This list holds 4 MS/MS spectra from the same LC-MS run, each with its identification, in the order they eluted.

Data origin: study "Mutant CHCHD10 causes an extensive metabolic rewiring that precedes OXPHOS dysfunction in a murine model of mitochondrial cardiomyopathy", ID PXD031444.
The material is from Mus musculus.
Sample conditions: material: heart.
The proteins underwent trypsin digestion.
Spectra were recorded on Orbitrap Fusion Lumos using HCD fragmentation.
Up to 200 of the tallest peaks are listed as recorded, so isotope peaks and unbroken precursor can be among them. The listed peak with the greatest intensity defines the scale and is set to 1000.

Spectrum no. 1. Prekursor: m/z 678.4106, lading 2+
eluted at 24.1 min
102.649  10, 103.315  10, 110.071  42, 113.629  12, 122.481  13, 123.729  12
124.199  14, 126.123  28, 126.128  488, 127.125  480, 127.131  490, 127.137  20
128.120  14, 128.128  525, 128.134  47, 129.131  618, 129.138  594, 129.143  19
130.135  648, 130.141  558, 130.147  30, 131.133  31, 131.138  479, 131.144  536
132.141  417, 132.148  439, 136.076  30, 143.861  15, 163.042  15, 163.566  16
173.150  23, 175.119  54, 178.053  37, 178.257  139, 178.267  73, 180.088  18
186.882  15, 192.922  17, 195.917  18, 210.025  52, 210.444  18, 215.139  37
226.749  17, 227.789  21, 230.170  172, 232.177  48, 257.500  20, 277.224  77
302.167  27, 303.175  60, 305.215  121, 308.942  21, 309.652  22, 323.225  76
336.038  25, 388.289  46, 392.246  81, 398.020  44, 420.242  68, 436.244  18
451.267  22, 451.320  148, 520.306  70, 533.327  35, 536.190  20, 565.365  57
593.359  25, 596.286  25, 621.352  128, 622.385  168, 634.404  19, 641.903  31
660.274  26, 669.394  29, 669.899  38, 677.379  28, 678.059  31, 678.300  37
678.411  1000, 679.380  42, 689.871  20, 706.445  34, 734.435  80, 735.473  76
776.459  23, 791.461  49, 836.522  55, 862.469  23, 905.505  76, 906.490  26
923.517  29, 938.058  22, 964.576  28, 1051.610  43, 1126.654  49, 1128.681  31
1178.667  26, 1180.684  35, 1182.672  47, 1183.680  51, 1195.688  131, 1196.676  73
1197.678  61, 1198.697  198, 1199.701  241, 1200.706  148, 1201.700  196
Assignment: (+304.21)-SQTLGNK(+304.21) (very strong)
Matched intensity: 73%; Backbone bonds with an ion: 6 of 6; Precursor neutral mass: 1354.807 Da
Annotated peaks: 451.320 (y1+), 565.365 (y2+), 622.385 (y3+), 735.473 (y4+), 836.522 (y5+), 964.576 (y6+), 392.246 (b1+), 520.306 (b2+), 621.352 (b3+), 734.435 (b4+), 791.461 (b5+), 905.505 (b6+), 593.359 (a3+), 706.445 (a4+), 669.899 (p-NH3++), 678.411 (p++), 305.215 (intact tag), 126.123 (tag reporter), 126.128 (tag reporter), 127.125 (tag reporter), 127.131 (tag reporter), 127.137 (tag reporter), 128.128 (tag reporter), 128.134 (tag reporter), 129.131 (tag reporter), 129.138 (tag reporter), 129.143 (tag reporter), 130.135 (tag reporter), 130.141 (tag reporter), 130.147 (tag reporter), 131.133 (tag reporter), 131.138 (tag reporter), 131.144 (tag reporter), 132.141 (tag reporter), 132.148 (tag reporter)

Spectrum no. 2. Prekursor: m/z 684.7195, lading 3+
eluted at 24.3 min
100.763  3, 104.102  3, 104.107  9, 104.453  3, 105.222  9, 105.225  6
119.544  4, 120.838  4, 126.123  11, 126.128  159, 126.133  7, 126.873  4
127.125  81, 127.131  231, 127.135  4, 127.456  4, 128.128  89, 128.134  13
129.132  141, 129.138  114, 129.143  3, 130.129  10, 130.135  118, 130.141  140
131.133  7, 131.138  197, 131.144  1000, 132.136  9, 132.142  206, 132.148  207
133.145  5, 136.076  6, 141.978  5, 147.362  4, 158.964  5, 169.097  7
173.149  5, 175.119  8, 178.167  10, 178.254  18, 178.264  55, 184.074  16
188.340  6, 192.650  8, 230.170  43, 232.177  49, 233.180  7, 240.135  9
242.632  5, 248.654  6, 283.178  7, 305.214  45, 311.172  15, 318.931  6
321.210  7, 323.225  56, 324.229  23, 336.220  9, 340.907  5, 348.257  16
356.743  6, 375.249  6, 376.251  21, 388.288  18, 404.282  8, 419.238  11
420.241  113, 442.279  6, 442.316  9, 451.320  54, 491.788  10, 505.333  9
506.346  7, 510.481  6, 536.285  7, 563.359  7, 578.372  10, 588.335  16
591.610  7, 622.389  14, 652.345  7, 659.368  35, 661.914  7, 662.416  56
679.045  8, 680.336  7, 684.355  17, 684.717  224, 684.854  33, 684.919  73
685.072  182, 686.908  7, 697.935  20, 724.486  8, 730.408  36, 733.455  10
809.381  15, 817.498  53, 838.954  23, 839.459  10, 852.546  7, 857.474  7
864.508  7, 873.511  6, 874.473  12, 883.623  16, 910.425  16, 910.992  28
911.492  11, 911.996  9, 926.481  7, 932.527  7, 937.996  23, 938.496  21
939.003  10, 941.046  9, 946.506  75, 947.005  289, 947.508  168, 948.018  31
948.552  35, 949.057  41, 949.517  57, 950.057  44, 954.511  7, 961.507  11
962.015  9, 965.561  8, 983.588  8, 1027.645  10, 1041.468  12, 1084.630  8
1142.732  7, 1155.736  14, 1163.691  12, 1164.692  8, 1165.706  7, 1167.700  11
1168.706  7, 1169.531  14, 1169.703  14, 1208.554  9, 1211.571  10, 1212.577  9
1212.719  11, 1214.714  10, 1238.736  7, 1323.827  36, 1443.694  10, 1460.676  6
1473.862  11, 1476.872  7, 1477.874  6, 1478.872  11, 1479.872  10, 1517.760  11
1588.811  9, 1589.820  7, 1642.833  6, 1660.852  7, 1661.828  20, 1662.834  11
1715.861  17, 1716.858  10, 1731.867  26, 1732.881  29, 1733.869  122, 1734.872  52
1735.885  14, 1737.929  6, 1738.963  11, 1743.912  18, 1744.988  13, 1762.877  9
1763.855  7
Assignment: (+304.21)-AC(+57.02)GSETMQK(+304.21)K(+304.21) (strong)
Matched intensity: 54%; Backbone bonds with an ion: 8 of 9; Precursor neutral mass: 2051.137 Da
Annotated peaks: 451.320 (y1+), 883.623 (y2+), 442.316 (y2++), 506.346 (y3++), 1142.732 (y4+), 622.389 (y5++), 686.908 (y6++), 838.954 (y9++), 376.251 (b1+), 536.285 (b2+), 680.336 (b4+), 809.381 (b5+), 910.425 (b6+), 1041.468 (b7+), 1169.531 (b8+), 348.257 (a1+), 652.345 (a4+), 679.045 (p-NH3+++), 684.717 (p+++), 305.214 (intact tag), 126.123 (tag reporter), 126.128 (tag reporter), 126.133 (tag reporter), 127.125 (tag reporter), 127.131 (tag reporter), 127.135 (tag reporter), 128.128 (tag reporter), 128.134 (tag reporter), 129.132 (tag reporter), 129.138 (tag reporter), 129.143 (tag reporter), 130.129 (tag reporter), 130.135 (tag reporter), 130.141 (tag reporter), 131.133 (tag reporter), 131.138 (tag reporter), 131.144 (tag reporter), 132.136 (tag reporter), 132.142 (tag reporter), 132.148 (tag reporter), 133.145 (tag reporter), 839.459 (y9++ 13C)

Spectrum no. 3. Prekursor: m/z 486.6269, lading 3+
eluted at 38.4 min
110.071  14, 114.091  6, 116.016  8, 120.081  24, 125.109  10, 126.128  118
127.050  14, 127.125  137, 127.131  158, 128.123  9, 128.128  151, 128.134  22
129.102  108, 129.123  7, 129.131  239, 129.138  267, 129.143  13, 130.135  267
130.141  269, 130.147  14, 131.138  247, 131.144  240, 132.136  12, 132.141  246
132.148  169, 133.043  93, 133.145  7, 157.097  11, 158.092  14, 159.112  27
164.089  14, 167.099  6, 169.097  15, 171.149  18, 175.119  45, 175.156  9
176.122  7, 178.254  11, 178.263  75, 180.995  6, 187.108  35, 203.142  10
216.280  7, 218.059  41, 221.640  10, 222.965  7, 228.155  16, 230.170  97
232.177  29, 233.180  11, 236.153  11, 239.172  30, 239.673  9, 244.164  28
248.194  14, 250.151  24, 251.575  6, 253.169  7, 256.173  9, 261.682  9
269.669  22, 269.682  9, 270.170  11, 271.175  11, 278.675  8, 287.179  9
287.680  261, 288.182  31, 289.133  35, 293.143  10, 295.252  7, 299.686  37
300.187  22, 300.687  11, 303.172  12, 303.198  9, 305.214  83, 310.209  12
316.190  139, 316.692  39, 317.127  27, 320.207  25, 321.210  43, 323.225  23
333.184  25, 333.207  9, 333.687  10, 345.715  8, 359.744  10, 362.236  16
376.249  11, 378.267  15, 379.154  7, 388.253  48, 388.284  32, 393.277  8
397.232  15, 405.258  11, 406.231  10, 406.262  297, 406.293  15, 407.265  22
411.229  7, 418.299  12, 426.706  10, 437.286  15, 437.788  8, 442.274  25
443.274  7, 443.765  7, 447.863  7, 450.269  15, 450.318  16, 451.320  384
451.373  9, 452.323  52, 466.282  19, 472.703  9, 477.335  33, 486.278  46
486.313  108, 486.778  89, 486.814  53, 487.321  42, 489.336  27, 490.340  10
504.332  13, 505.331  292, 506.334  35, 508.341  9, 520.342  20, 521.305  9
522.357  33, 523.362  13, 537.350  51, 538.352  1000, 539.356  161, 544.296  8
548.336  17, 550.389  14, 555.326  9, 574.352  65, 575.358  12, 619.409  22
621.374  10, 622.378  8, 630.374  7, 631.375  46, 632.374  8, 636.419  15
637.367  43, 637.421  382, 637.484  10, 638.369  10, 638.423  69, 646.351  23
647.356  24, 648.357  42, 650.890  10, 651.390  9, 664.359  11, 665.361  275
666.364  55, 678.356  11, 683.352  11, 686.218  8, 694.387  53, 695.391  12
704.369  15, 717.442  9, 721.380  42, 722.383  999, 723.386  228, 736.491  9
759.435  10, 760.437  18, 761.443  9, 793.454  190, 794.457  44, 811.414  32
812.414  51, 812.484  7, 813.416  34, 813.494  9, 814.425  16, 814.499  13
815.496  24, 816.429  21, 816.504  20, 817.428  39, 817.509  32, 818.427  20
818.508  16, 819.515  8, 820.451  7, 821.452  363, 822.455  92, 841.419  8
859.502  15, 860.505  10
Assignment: (+304.21)-TVC(+57.02)GVVSK(+304.21) (very strong)
Matched intensity: 73%; Backbone bonds with an ion: 7 of 7; Precursor neutral mass: 1456.859 Da
Annotated peaks: 451.320 (y1+), 538.352 (y2+), 269.682 (y2++), 637.421 (y3+), 736.491 (y4+), 406.262 (b1+), 505.331 (b2+), 665.361 (b3+), 722.383 (b4+), 821.452 (b5+), 520.342 (y2-H2O+), 619.409 (y3-H2O+), 310.209 (y3-H2O++), 359.744 (y4-H2O++), 388.253 (y5-H2O++), 647.356 (b3-H2O+), 704.369 (b4-H2O+), 378.267 (a1+), 477.335 (a2+), 637.367 (a3+), 694.387 (a4+), 793.454 (a5+), 129.102 (internal GV-CO), 157.097 (internal GV), 159.112 (internal VS-CO), 169.097 (internal VS-H2O), 187.108 (internal VS), 218.059 (internal C(+57.02)G), 317.127 (internal VC(+57.02)G), 133.043 (imm. C(cam)), 305.214 (intact tag), 126.128 (tag reporter), 127.125 (tag reporter), 127.131 (tag reporter), 128.123 (tag reporter), 128.128 (tag reporter), 128.134 (tag reporter), 129.131 (tag reporter), 129.138 (tag reporter), 129.143 (tag reporter), 130.135 (tag reporter), 130.141 (tag reporter), 130.147 (tag reporter), 131.138 (tag reporter), 131.144 (tag reporter), 132.136 (tag reporter), 132.141 (tag reporter), 132.148 (tag reporter), 133.145 (tag reporter), 407.265 (b1+ 13C), 452.323 (y1+ 13C), 506.334 (b2+ 13C), 539.356 (y2+ 13C), 638.369 (a3+ 13C), 638.423 (y3+ 13C), 666.364 (b3+ 13C), 695.391 (a4+ 13C), 723.386 (b4+ 13C), 794.457 (a5+ 13C), 822.455 (b5+ 13C)

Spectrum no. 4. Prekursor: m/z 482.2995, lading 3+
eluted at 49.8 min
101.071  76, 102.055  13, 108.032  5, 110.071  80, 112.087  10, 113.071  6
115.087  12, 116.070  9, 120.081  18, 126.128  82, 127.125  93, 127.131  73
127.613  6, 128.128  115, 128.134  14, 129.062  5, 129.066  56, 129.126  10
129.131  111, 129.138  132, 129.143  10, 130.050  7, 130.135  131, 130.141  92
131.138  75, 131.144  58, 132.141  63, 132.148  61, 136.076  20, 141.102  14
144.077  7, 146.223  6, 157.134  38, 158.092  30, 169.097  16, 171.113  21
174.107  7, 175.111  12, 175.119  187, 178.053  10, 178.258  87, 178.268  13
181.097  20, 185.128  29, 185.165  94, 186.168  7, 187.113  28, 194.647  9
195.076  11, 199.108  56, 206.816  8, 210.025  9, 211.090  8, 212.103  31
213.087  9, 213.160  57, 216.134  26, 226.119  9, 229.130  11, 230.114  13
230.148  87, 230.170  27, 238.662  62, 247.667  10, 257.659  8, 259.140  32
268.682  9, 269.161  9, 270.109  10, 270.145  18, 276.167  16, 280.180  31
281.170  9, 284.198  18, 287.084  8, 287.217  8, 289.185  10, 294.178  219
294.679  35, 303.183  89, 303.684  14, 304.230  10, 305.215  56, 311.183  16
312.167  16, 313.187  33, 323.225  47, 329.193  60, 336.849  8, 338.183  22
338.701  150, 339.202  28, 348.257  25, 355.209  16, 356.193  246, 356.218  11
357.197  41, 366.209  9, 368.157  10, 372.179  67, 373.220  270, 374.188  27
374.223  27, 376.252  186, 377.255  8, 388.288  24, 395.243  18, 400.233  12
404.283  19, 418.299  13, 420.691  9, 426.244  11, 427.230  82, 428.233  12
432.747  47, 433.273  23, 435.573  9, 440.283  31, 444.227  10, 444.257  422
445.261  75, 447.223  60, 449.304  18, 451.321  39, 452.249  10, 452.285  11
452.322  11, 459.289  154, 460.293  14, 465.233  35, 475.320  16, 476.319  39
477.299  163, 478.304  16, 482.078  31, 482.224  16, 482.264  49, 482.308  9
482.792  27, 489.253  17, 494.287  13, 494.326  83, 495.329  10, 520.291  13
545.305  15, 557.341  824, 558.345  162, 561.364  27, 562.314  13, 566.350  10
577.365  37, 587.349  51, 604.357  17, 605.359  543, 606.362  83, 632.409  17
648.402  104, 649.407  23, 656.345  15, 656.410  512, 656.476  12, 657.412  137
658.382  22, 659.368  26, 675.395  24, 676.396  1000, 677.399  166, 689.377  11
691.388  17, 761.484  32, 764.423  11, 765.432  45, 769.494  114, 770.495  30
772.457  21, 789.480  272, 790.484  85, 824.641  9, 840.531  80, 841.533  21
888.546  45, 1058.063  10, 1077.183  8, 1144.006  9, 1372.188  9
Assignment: (+304.21)-ATQALVLAPTR (very strong)
Matched intensity: 76%; Backbone bonds with an ion: 10 of 10; Precursor neutral mass: 1443.877 Da
Annotated peaks: 175.119 (y1+), 276.167 (y2+), 373.220 (y3+), 187.113 (y3++), 444.257 (y4+), 557.341 (y5+), 656.410 (y6+), 769.494 (y7+), 840.531 (y8+), 376.252 (b1+), 477.299 (b2+), 605.359 (b3+), 676.396 (b4+), 789.480 (b5+), 888.546 (b6+), 158.092 (y1-NH3+), 259.140 (y2-NH3+), 355.209 (y3-H2O+), 356.193 (y3-NH3+), 426.244 (y4-H2O+), 427.230 (y4-NH3+), 459.289 (b2-H2O+), 587.349 (b3-H2O+), 658.382 (b4-H2O+), 659.368 (b4-NH3+), 772.457 (b5-NH3+), 348.257 (a1+), 449.304 (a2+), 577.365 (a3+), 648.402 (a4+), 761.484 (a5+), 141.102 (internal AP-CO), 157.134 (internal AL-CO), 169.097 (internal AP), 171.113 (internal PT-CO), 181.097 (internal PT-H2O), 185.128 (internal AL), 185.165 (internal LV-CO), 199.108 (internal PT), 212.103 (internal TQ-H2O), 213.160 (internal LV), 230.114 (internal TQ), 270.145 (internal APT), 284.198 (internal ALV), 313.187 (internal QAL), 101.071 (imm. Q), 112.087 (imm. R-NH3), 305.215 (intact tag), 126.128 (tag reporter), 127.125 (tag reporter), 127.131 (tag reporter), 128.128 (tag reporter), 128.134 (tag reporter), 129.126 (tag reporter), 129.131 (tag reporter), 129.138 (tag reporter), 129.143 (tag reporter), 130.135 (tag reporter), 130.141 (tag reporter), 131.138 (tag reporter), 131.144 (tag reporter), 132.141 (tag reporter), 132.148 (tag reporter), 186.168 (internal LV-CO 13C), 357.197 (y3-NH3+ 13C), 374.223 (y3+ 13C), 377.255 (b1+ 13C), 428.233 (y4-NH3+ 13C), 445.261 (y4+ 13C), 460.293 (b2-H2O+ 13C), 478.304 (b2+ 13C), 558.345 (y5+ 13C), 606.362 (b3+ 13C), 649.407 (a4+ 13C), 657.412 (y6+ 13C), 677.399 (b4+ 13C), 770.495 (y7+ 13C), 790.484 (b5+ 13C), 841.533 (y8+ 13C)